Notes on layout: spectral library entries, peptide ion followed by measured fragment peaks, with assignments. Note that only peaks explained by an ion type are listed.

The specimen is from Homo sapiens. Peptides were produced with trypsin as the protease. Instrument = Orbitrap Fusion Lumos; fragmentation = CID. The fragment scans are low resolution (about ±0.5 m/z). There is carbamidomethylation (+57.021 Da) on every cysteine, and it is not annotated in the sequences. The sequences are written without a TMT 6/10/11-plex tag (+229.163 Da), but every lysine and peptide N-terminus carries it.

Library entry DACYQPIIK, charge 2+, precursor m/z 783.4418
[345.20:12] = b1+
[376.26:31] = y1+
[416.31:5] = b2+
[489.38:17] = y2+
[576.33:17] = b3+
[602.50:5] = y3+
[699.59:100] = y4+
[739.37:32] = b4+
[774.36:32] = precursor-H2O++
[809.55:5] = y5-H2O+
[827.58:9] = y5+
[839.40:16] = a5+
[867.43:82] = b5+
[868.40:12] = b5+ 13C
[990.75:12] = y6+
[991.80:8] = y6+ 13C
[1077.57:32] = b7+
[1078.68:5] = b7+ 13C
[1150.76:11] = y7+
[1190.60:34] = b8+
[1191.53:7] = b8+ 13C
[1221.67:21] = y8+
Assignment confidence: almost certain

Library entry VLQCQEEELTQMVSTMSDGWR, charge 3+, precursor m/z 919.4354
[418.34:9] = y3+
[533.31:12] = y4+
[534.50:4] = y4+ 13C
[620.36:25] = y5+
[621.37:7] = y5+ 13C
[623.53:12] = b8++
[680.00:19] = b9++
[721.36:13] = b10-H2O++
[730.58:22] = b10++ or b4+
[751.33:16] = y6+
[752.35:7] = y6+ 13C
[785.69:9] = b11-H2O++
[794.70:18] = b11++
[852.38:15] = y7+
[853.52:7] = y7+ 13C
[860.18:100] = b12++
[909.29:11] = b13++
[939.47:25] = y8+
[940.45:10] = y8+ 13C
[953.33:11] = b14++
[987.45:5] = b6+
[994.73:17] = b15-H2O++
[1038.47:13] = y9+
[1039.47:7] = y9+ 13C
[1060.25:35] = b16-H2O++
[1112.68:17] = b17++
[1116.63:4] = b7+
[1169.63:8] = y10+
[1170.49:8] = b18++
[1291.91:36] = b20++
[1358.67:7] = b9+
[1359.75:5] = b9+ 13C
[1587.79:4] = b11+
Assignment confidence: almost certain